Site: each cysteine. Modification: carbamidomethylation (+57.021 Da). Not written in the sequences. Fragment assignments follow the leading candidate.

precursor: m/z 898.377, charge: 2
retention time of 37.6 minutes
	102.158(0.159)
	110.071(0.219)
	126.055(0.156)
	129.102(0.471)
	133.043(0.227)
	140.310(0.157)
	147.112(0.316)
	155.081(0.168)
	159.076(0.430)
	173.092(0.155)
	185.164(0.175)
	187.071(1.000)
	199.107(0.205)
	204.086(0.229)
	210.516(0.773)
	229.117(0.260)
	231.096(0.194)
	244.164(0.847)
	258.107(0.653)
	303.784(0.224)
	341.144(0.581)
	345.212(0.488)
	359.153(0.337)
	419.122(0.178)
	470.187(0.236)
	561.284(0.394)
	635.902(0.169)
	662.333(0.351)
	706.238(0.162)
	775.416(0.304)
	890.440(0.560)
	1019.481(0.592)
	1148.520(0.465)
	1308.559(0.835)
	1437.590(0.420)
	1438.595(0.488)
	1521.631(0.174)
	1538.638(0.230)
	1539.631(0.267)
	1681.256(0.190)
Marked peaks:
y1 +K 147.112
y2 +P 244.164
y3 +T 345.212
y5 +SE 561.284
y6 +T 662.333
y7 +L 775.416
y8 +D 890.440
y9 +E 1019.481
y10 +Q[+0.9840] 1148.520
y11 +C 1308.559
y12 +E 1437.590
y13 +T 1538.638
b2 +DA 187.071
b3 +A 258.107
b4 +T 359.153
y1-18 129.102
y13-17 1521.631
b4-18 341.144
b5-18 470.187
a2 159.076
int. AT-18 155.081
int. AT 173.092
int. TP 199.107
int. DL 229.117
int. TE 231.096
int. ECQ[+0.9840] 419.122
C(cam) immonium 133.043
y12 M+1 1438.595
y13 M+1 1539.631
Candidates, best first:
#1 DAATECQ[+0.9840]EDLTSETPK - 99%
Mods: deamidation on Q7
Share of listed intensity explained: 82%
Bonds covered: 13 of 15
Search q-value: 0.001
Protein: Uncharacterized protein LOC116287253 isoform X1 (LOC116287253, A0A6P8H2A9)
Order taken from the database: D1-A2, S12-E13

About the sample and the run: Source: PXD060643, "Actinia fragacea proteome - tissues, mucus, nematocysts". The sample originates from Actinia fragacea. Recorded for this sample: extract: SDT buffer protein extract, trypsin digest. Protease: trypsin. Note that the data were acquired on Q Exactive HF with HCD fragmentation.